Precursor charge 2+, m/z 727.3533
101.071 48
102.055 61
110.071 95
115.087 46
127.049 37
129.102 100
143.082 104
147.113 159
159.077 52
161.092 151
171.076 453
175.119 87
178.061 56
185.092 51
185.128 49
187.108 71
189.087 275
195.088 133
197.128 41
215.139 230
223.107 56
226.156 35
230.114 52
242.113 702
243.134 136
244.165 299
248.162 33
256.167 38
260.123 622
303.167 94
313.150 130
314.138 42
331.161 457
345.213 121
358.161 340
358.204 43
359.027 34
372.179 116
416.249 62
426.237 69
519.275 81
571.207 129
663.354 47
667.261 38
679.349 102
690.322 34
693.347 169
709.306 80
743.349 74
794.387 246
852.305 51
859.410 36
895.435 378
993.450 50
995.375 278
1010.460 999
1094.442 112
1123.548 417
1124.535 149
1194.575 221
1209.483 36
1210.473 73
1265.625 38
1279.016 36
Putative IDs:
- TSAALDTTSSSSTPK 0.99
Formula: C58H100N16O27
Calculated monoisotopic mass: 1452.6944 Da
Precursor mass error: -1.6 ppm
Explained intensity: 69%
Bonds covered: 11 of 14
Source protein: Ubiquitin-associated protein 2a isoform X1 (ubap2a, A0A8M6Z3P0)
Species: Danio rerio
Explained peaks: 115.09 internal AA-CO | 129.10 y1-H2O | 143.08 internal AA | 147.11 y1 | 159.08 internal SA | 161.09 a2 | 171.08 b2-H2O | 185.13 internal AL | 189.09 b2 | 226.16 y2-H2O | 230.11 internal SAA | 242.11 b3-H2O | 244.17 y2 | 256.17 internal AAL | 260.12 b3 | 303.17 a4 | 313.15 b4-H2O | 331.16 b4 | 345.21 y3 | 426.24 b5-H2O | 519.28 y5 | 693.35 y7 | 743.35 b8-H2O | 794.39 y8 | 895.44 y9 | 1010.46 y10 | 1123.55 y11 | 1194.58 y12 | 1265.63 y13

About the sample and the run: Derived from Danio rerio. Sample details: material: larval heads. Protease for the digest: trypsin. Tandem mass spectra were obtained on Q Exactive. Fragment peaks have been charge-reduced to 1+ wherever their charge could be determined.